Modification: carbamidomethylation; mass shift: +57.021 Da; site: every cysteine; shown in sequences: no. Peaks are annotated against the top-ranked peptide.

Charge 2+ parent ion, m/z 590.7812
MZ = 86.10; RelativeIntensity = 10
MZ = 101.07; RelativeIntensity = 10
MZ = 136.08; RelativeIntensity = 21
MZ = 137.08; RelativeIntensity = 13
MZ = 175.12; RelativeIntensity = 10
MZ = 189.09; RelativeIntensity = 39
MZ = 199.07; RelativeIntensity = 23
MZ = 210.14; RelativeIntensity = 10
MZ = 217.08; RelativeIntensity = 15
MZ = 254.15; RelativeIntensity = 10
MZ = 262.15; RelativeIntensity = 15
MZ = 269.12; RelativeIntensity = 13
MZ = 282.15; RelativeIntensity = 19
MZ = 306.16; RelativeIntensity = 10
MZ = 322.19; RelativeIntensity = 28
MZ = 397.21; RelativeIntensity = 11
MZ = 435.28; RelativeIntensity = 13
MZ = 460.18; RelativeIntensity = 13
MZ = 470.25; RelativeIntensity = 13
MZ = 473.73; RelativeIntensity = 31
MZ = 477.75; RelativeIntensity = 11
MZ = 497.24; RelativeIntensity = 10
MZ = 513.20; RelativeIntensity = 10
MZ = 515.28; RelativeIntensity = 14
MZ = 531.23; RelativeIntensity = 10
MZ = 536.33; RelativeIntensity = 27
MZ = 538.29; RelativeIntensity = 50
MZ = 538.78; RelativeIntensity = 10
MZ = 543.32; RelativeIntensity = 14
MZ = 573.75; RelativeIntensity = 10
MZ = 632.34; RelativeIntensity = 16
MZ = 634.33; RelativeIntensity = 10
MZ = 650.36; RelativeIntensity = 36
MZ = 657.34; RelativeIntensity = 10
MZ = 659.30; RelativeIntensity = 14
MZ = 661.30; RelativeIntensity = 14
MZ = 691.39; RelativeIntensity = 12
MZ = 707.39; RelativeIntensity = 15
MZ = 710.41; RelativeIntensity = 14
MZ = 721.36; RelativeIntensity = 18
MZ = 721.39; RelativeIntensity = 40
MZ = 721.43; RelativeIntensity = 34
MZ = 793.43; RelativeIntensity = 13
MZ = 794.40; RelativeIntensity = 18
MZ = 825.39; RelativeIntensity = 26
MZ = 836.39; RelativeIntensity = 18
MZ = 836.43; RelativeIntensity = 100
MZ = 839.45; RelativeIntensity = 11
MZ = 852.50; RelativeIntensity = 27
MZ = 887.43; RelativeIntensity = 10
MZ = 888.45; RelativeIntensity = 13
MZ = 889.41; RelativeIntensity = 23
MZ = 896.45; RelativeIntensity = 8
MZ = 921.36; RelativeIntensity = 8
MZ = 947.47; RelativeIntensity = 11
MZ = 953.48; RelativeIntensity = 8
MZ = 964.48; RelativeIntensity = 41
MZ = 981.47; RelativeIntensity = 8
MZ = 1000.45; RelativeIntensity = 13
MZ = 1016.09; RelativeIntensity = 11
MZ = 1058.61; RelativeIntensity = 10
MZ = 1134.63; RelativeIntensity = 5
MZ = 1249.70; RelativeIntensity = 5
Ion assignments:
836.43: y7
964.48: y8
721.39: y6
189.09: a2
650.36: y5
473.73: y8-H2O 2+
322.19: y2
199.07: b2-H2O
632.34: y5-H2O
217.08: b2
435.28: y3
947.47: y8-NH3
513.20: b5-H2O
175.12: y1
Sequence: DTQDANTIFR (0.99)
PTMs: none
Chemical formula: C49H77N15O19
Matched intensity: 37%
Cleavages seen: 7 of 9
Protein: Ras GTPase-activating protein 2 (RASA2, Q15283)
Species: Homo sapiens
Neutral mass: 1179.548 Da
Stretches of unproven order: D1-T2, N6-T7

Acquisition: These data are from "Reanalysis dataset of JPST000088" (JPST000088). The origin of the sample is Homo sapiens. Digested with trypsin. The instrument used was TripleTOF 5600.